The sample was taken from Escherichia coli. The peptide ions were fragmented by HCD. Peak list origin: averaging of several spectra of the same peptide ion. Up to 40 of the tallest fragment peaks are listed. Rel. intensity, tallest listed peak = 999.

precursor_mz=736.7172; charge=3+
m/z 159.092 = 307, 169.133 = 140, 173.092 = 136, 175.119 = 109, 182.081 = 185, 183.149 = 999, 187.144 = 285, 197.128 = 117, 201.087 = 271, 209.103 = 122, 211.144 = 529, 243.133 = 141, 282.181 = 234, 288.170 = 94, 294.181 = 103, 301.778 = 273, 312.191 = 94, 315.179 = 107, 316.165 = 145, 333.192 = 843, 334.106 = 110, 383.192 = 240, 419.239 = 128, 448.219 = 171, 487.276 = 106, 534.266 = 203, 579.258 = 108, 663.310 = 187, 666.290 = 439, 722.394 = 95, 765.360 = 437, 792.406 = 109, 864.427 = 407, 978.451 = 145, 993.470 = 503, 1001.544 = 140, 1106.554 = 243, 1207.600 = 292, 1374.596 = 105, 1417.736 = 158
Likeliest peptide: PLAHDEKPITIEVVSMDWK
Chance of being right: 99%
Other candidates: none close
Modified residues: none; Elemental formula: C100H158N24O30S; Bond coverage: 15 of 18; Protein: Cytochrome bo(3) ubiquinol oxidase subunit 2 (cyoA, P0ABJ1); Position in protein: 119-137; Protein's organism: Escherichia coli
Ion assignments:
- imm. W, 159.092
- a2, 183.149
- internal AH, 209.103
- b2, 211.144
- internal IE, 243.133
- b3, 282.181
- internal PIT-H2O, 294.181
- internal PIT, 312.191
- y2-H2O, 315.179
- y2-NH3, 316.165
- y2, 333.192
- internal SMD, 334.106
- b4, 419.239
- y3, 448.219
- b5, 534.266
- y4, 579.258
- b6, 663.310
- y5, 666.290
- b13++, 722.394
- y6, 765.360
- y7, 864.427
- y8, 993.470
- b9, 1001.544
- y9, 1106.554
- y10, 1207.600
- y12, 1417.736